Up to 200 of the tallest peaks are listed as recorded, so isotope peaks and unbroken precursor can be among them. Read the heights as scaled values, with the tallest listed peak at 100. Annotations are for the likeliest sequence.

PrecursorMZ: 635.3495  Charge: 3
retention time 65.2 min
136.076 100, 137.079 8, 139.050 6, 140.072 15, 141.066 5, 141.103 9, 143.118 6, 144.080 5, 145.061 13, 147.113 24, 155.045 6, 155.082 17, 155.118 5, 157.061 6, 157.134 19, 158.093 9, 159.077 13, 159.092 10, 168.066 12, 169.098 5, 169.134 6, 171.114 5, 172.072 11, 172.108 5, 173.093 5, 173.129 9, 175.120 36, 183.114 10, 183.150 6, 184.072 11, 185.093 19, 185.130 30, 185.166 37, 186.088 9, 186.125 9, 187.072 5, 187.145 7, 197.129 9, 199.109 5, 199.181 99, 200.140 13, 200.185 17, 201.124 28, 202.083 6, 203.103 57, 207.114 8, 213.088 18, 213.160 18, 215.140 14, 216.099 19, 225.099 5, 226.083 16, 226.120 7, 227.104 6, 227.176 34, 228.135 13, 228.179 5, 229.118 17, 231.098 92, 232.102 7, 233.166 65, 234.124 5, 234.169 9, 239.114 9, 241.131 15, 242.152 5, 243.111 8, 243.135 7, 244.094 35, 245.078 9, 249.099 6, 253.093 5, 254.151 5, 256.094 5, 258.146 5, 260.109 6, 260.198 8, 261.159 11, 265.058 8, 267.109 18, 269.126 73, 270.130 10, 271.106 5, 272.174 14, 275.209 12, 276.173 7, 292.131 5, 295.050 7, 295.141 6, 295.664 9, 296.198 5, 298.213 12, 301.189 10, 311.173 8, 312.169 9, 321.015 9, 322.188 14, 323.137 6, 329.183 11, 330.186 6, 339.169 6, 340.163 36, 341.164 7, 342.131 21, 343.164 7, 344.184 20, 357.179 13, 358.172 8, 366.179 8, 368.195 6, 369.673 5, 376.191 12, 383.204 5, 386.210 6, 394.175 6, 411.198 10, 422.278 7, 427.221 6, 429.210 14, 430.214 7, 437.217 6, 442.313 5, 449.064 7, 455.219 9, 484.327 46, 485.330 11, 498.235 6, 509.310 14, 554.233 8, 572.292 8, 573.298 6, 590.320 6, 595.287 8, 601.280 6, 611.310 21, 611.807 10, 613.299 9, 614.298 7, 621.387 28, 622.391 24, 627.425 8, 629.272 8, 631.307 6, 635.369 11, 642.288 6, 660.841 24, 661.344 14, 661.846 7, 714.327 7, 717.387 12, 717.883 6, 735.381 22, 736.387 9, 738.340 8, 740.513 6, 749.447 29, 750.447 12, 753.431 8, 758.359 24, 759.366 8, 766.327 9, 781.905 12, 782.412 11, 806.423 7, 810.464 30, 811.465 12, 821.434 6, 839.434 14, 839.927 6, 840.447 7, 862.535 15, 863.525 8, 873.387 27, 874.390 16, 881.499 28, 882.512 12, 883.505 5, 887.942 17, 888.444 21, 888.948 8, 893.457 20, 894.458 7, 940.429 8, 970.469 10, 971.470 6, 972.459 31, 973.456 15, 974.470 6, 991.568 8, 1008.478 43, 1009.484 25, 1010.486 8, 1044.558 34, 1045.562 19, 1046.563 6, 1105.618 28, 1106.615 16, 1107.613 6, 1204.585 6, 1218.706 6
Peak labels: {"231.098": "b2+", "203.103": "a2+", "484.327": "y4+", "175.120": "y1+", "749.447": "y6+", "621.387": "y5+", "1105.618": "y9+", "622.391": "y5+ 13C", "344.184": "b3+", "213.088": "b2-H2O+", "1106.615": "y9+ 13C", "862.535": "y7+", "750.447": "y6+ 13C", "485.330": "y4+ 13C", "158.093": "y1-NH3+", "991.568": "y8+", "572.292": "b5+", "232.102": "b2+ 13C", "1107.613": "y9+ 13C2", "1218.706": "y10+", "573.298": "b5+ 13C"}
Peptide matches: {"TELVENINEIQHPIVR": "99%"}
Mods: none
Molecular formula: C83H138N24O27
Bonds covered: 11 of 15
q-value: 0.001
Precursor neutral mass: 1903.027 Da
Order taken from the database: T1-E2, V4-E5, P13-V15

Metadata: The study's record names Candidatus Kuenenia stuttgartensis and Candidatus Brocadia sapporoensis. Conditions of this sample: material: enrichment culture biomass. Cleaved with trypsin. These are HCD spectra acquired on Q Exactive.